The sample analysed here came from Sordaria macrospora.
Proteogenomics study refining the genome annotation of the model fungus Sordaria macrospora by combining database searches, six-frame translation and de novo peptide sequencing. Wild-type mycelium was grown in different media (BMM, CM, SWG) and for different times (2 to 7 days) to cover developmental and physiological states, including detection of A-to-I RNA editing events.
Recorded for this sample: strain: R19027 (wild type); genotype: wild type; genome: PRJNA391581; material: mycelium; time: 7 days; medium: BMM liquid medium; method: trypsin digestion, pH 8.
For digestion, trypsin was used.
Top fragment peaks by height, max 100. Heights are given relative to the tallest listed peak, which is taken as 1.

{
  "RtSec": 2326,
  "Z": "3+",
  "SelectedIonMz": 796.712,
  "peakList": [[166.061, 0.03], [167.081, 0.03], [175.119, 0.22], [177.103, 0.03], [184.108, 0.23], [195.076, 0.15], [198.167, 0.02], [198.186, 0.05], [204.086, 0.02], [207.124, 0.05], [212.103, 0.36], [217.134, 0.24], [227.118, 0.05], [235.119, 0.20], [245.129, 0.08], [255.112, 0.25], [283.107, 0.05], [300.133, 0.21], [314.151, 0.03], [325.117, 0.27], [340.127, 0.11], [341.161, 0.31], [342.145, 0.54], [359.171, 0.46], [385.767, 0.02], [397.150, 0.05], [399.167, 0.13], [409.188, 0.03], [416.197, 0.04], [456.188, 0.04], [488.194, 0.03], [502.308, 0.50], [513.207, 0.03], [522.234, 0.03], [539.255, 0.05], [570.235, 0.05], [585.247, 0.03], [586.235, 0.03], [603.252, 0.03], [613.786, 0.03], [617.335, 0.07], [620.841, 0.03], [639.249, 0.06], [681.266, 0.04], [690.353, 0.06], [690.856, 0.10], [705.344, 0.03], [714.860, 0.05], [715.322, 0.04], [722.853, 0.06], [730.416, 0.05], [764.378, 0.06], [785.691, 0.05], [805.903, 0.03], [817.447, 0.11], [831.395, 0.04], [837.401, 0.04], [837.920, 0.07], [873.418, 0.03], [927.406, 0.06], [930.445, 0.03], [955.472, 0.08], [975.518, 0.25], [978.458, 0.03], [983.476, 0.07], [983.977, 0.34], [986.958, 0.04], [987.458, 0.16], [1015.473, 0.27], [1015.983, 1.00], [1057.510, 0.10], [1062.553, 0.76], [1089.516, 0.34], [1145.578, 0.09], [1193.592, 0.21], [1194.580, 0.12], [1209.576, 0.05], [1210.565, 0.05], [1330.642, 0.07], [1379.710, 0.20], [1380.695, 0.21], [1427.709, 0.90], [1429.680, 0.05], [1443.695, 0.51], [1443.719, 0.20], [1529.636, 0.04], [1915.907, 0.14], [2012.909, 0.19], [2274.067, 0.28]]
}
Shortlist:
  NPFGGGNAM(ox)VPHMSGTSLDAQKR [highly likely]
  NPFGGGNAMVPHM(ox)SGTSLDAQKR [less likely]
The doubt is over which residue is modified.
Modifications: oxidation on M9 | Chemical formula: C99H158N32O33S2 | Backbone bonds with an ion: 16 of 22 | Source protein: Formate dehydrogenase (SMACR_02657, A0A8S9A2M9) | Location: 374-396 | Species: Sordaria macrospora | Precursor neutral mass: 2387.114 Da
Interpreted peaks for the first candidate: y1 at 175.119 | a2 at 184.108 | b2-NH3 at 195.076 | internal PH-CO at 207.124 | b2 at 212.103 | internal PF-CO at 217.134 | internal PH at 235.119 | internal PF at 245.129 | b3-H2O at 341.161 | b3-NH3 at 342.145 | b3 at 359.171 | b4-NH3 at 399.167 | b4 at 416.197 | b5-NH3 at 456.188 | y4 at 502.308 | b6-NH3 at 513.207 | y5 at 617.335 | y13-H2O²⁺ at 705.344 | b8 at 715.322 | y6 at 730.416 | y7 at 817.447 | y15²⁺ at 837.401 | y9 at 975.518 | y19-NH3²⁺ at 978.458 | y20-CH4SO²⁺ at 983.476 | y19²⁺ at 986.958 | y20²⁺ at 1015.473 | y10 at 1062.553 | y11 at 1193.592 | y12 at 1330.642 | y13 at 1427.709 | y18 at 1915.907 | y20-NH3 at 2012.909 | y22 at 2274.067